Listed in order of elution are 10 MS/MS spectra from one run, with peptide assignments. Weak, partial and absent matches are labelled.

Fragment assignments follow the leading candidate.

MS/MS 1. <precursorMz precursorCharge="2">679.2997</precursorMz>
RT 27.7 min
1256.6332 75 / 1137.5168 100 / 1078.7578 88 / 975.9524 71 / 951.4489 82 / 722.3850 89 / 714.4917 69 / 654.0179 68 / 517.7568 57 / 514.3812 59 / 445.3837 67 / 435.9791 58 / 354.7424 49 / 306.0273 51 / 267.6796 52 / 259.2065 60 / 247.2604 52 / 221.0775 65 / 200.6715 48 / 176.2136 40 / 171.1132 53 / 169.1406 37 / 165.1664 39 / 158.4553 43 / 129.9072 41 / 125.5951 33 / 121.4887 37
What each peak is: 221.0775 -> y2 | 722.3850 -> b6 | 951.4489 -> b9 | 1137.5168 -> b11
Assignment: ERPEPLGGDADSD (prob. 90%)
Monoisotopic mass: 1356.5794 Da; Taxon: Candidatus Thiodictyon; Neutral mass: 1356.585 Da

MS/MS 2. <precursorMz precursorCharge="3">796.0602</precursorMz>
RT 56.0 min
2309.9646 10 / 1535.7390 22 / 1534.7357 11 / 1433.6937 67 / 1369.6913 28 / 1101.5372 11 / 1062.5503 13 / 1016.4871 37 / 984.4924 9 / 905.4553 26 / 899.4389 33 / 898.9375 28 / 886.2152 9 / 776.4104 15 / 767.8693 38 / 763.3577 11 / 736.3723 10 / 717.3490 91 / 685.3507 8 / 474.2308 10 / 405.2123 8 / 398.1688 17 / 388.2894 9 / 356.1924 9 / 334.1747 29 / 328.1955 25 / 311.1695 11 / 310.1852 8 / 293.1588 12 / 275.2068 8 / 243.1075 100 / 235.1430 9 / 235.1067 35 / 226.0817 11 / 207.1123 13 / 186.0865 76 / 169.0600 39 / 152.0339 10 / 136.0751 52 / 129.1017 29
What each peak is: 275.2068 -> y2 | 388.2894 -> y3 | 776.4104 -> y7 | 905.4553 -> y8 | 1433.6937 -> y13 | 717.3490 -> y13 2+ | 1534.7357 -> y14 | 767.8693 -> y14 2+ | 898.9375 -> y16 2+ | 186.0865 -> b2 | 243.1075 -> b3 | 356.1924 -> b4 | 129.1017 -> y1-H2O | 1369.6913 -> y13-CH4SO | 685.3507 -> y13-CH4SO 2+ | 169.0600 -> b2-NH3 | 226.0817 -> b3-NH3 | 328.1955 -> a4 | 207.1123 -> int(YA-CO) | 235.1067 -> int(YA) | 334.1747 -> int(GIY) | 398.1688 -> int(YAY) | 405.2123 -> int(GIYA) | 136.0751 -> imm(Y) | 899.4389 -> y16 2+ isotope
Assignment: GQGIYAYVTPM[Oxidation]QGVEGTDDLKK (prob. 90%)
Monoisotopic mass: 2385.1522 Da; Taxon: Candidatus Thiodictyon; Neutral mass: 2385.159 Da

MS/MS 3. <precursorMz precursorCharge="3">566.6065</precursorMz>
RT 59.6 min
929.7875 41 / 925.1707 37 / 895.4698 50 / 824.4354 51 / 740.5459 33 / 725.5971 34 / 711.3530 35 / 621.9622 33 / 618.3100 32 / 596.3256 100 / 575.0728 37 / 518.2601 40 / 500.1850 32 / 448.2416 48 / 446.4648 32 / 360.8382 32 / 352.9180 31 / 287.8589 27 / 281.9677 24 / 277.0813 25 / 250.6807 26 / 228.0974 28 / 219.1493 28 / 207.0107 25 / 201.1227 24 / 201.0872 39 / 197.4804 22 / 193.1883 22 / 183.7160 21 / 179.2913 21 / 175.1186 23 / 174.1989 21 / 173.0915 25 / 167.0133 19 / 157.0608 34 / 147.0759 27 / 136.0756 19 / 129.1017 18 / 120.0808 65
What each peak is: 175.1186 -> y1 | 596.3256 -> y6 | 711.3530 -> y7 | 824.4354 -> y8 | 895.4698 -> y9 | 448.2416 -> y9 2+ | 157.0608 -> b2-H2O | 228.0974 -> b3-H2O | 147.0759 -> a2
Assignment: SSAEDIEAALDAAHAAR (prob. 90%)
Monoisotopic mass: 1696.8016 Da; Taxon: Candidatus Thiodictyon; Neutral mass: 1696.798 Da

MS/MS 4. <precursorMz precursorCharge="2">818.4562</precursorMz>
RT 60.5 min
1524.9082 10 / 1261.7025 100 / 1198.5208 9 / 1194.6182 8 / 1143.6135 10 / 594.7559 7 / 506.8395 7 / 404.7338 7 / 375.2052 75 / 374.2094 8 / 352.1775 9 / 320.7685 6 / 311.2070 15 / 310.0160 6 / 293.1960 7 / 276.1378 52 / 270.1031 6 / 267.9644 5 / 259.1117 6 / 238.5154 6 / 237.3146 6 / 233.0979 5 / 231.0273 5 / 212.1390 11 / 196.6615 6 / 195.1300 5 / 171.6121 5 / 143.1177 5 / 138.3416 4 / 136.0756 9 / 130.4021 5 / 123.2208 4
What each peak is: 1261.7025 -> y11 | 276.1378 -> b2 | 375.2052 -> b3 | 212.1390 -> b2-CH4SO | 259.1117 -> b2-NH3 | 311.2070 -> b3-CH4SO | 374.2094 -> int(PYL) | 136.0756 -> imm(Y)
Assignment: M[Oxidation]KVPYLLADETIVK (prob. 60%); alternatively none of these (prob. 40%)
Neutral mass: 1634.898 Da

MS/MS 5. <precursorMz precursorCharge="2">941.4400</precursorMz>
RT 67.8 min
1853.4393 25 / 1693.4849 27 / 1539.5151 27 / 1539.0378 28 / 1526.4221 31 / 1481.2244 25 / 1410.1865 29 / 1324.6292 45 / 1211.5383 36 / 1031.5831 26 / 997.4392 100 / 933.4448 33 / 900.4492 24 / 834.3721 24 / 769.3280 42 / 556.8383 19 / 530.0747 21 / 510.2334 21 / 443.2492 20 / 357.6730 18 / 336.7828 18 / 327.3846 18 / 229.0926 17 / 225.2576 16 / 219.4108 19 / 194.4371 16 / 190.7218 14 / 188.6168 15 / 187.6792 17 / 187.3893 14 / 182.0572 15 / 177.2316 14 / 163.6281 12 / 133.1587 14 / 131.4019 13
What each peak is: 769.3280 -> y6 | 997.4392 -> y8 | 1211.5383 -> y10 | 1324.6292 -> y11 | 834.3721 -> y7-CH4SO | 933.4448 -> y8-CH4SO
Assignment: SLNNELDVVEGM[Oxidation]QFDR (prob. 90%)
Monoisotopic mass: 1880.8574 Da; Taxon: Candidatus Thiodictyon; Neutral mass: 1880.865 Da

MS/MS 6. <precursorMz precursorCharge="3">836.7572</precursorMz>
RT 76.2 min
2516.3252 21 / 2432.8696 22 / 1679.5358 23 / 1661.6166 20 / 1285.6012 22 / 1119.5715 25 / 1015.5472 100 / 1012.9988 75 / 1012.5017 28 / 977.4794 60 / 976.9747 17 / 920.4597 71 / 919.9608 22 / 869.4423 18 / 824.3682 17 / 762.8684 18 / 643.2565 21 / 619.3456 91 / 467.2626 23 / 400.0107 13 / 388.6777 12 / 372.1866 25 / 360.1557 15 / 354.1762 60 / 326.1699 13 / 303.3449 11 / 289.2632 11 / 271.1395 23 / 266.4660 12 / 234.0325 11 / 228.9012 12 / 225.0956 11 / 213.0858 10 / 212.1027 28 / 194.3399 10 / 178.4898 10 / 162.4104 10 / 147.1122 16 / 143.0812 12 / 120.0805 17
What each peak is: 147.1122 -> y1 | 619.3456 -> y5 | 1015.5472 -> y9 | 919.9608 -> y16 2+ | 976.9747 -> y17 2+ | 1012.5017 -> y18 2+ | 1119.5715 -> y20 2+ | 143.0812 -> b2 | 271.1395 -> b3 | 372.1866 -> b4 | 354.1762 -> b4-H2O | 467.2626 -> b5-H2O | 212.1027 -> int(NP) | 213.0858 -> int(PD) | 326.1699 -> int(IPD) | 360.1557 -> int(PDF) | 120.0805 -> imm(F)
Assignment: AAQTIANPFAENHQPGEIPDFIK (prob. 90%)
Monoisotopic mass: 2507.2445 Da; Taxon: Candidatus Thiodictyon; Neutral mass: 2507.250 Da

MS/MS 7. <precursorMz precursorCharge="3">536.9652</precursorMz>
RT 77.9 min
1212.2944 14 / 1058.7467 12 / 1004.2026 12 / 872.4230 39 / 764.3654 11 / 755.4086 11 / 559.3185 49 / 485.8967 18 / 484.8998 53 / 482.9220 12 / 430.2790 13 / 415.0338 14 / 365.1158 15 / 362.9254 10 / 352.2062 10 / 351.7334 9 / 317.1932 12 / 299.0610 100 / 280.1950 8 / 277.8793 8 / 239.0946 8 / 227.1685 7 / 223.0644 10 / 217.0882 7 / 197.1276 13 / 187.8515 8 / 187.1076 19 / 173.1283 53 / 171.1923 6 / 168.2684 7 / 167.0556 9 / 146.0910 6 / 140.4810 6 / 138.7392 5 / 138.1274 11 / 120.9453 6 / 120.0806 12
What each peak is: 317.1932 -> y3 | 430.2790 -> y4 | 559.3185 -> y5 | 755.4086 -> y13 2+ | 197.1276 -> b2 | 120.0806 -> imm(F)
Assignment: VPFLDHELVELAAR (prob. 90%)
Monoisotopic mass: 1607.8671 Da; Taxon: Candidatus Thiodictyon; Neutral mass: 1607.874 Da

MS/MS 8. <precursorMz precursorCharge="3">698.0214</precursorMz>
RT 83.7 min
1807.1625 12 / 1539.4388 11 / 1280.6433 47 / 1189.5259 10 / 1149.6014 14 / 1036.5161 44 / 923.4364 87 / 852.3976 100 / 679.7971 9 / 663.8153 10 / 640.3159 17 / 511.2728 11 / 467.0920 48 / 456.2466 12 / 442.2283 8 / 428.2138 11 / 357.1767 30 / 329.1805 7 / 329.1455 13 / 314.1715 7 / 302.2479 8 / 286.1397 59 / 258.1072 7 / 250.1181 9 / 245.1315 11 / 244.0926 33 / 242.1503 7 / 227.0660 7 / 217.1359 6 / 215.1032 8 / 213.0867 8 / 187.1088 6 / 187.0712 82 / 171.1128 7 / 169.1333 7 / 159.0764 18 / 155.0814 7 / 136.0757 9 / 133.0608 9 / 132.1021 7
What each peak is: 511.2728 -> y4 | 640.3159 -> y5 | 852.3976 -> y7 | 923.4364 -> y8 | 1036.5161 -> y9 | 1149.6014 -> y10 | 1280.6433 -> y11 | 187.0712 -> b2 | 286.1397 -> b3 | 357.1767 -> b4 | 428.2138 -> b5 | 159.0764 -> a2 | 329.1805 -> a4 | 171.1128 -> int(AV) | 187.1088 -> int(DV-CO) | 213.0867 -> int(PD) | 215.1032 -> int(DV) | 217.1359 -> int(MI-CO) | 242.1503 -> int(AVA) | 245.1315 -> int(MI) | 258.1072 -> int(AAD) | 314.1715 -> int(DVV) | 329.1455 -> int(AAAD)
Assignment: DAVAAADVVMILAPDEHQAR (prob. 99%)
Monoisotopic mass: 2091.0419 Da; Taxon: Candidatus Thiodictyon; Neutral mass: 2091.042 Da

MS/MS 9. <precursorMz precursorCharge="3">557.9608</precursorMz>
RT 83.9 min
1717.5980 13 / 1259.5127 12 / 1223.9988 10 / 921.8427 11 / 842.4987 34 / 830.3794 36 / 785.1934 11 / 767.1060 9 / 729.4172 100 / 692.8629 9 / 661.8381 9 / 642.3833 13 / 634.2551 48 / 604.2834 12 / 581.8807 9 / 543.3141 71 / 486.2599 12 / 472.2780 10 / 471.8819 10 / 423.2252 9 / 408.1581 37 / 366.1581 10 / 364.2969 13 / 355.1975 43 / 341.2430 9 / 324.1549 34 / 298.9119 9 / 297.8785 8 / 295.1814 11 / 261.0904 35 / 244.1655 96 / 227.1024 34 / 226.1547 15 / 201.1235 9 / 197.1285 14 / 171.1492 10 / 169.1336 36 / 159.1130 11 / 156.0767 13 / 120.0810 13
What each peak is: 244.1655 -> y2 | 472.2780 -> y4 | 543.3141 -> y5 | 642.3833 -> y6 | 729.4172 -> y7 | 842.4987 -> y8 | 261.0904 -> b2 | 408.1581 -> b3 | 634.2551 -> b5 | 830.3794 -> b7 | 226.1547 -> y2-H2O | 355.1975 -> y3-H2O | 169.1336 -> int(PV-CO) | 197.1285 -> int(PV) | 201.1235 -> int(IS) | 227.1024 -> int(PE) | 324.1549 -> int(PEP) | 423.2252 -> int(PEPV) | 120.0810 -> imm(F)
Assignment: MEFPEPVISVAVEPK (prob. 99%)
Monoisotopic mass: 1670.8589 Da; Taxon: Candidatus Thiodictyon; Neutral mass: 1670.861 Da

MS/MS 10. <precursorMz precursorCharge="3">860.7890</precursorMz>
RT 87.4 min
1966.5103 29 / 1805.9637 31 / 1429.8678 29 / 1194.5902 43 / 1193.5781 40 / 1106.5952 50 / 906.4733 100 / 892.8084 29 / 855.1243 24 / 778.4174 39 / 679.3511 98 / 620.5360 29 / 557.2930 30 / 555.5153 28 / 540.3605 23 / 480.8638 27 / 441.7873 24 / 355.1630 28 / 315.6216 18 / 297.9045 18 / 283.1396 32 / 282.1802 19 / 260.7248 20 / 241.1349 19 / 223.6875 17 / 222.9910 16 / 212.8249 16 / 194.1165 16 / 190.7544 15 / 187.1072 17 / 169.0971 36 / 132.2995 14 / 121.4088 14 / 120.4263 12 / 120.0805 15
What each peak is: 679.3511 -> y6 | 778.4174 -> y7 | 906.4733 -> y8 | 1106.5952 -> y10 | 557.2930 -> b6 | 1193.5781 -> b13 | 282.1802 -> int(LPA) | 283.1396 -> int(PAN) | 355.1630 -> int(PAAD) | 120.0805 -> imm(F) | 1194.5902 -> b13 isotope
Assignment: SPTTGLPAADPANPALSIQVFNGVSR (prob. 60%); alternatively none of these (prob. 40%)
Neutral mass: 2579.345 Da

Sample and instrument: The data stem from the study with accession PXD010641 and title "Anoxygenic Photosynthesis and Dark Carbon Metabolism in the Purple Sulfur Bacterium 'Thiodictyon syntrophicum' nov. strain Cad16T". The sample is from Candidatus Thiodictyon syntrophicum str. Cad16. Purple sulfur bacterium str. Cad16T cultures were incubated in dialysis bags in the Lake Cadagno chemocline for three months. Samples were taken during day (light) and night (dark) to compare the proteome by label-free quantitative proteomics. Conditions of this sample: strain: Cad16T; genome: GCA_002813775.1; material: cells from in situ dialysis bag culture; medium: autotrophic Pfennig's medium II; setting: Lake Cadagno chemocline, in situ. Enzymatic digestion was performed using trypsin. Fragmentation: HCD; instrument: Q Exactive.